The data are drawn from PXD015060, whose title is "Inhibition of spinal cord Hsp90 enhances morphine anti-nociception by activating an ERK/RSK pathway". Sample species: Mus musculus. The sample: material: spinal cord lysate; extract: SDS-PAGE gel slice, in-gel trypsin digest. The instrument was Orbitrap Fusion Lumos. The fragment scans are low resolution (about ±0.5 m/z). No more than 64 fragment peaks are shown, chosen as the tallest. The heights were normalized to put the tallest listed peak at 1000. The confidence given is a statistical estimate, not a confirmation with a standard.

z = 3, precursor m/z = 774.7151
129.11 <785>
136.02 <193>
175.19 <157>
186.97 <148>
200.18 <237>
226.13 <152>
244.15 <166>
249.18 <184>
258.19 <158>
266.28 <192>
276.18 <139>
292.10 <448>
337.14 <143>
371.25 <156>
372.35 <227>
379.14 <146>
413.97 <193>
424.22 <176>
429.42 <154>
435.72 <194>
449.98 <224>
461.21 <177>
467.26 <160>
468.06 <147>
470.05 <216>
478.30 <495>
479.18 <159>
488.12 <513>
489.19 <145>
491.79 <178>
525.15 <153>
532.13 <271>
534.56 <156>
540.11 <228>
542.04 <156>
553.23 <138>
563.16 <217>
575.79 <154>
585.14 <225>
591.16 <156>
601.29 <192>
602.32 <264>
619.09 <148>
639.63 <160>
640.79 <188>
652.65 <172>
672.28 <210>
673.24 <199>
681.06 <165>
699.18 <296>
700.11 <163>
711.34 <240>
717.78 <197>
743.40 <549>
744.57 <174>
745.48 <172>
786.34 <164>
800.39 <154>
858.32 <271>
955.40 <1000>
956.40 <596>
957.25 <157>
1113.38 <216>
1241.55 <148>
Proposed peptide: unidentified
Precursor neutral mass: 2321.123 Da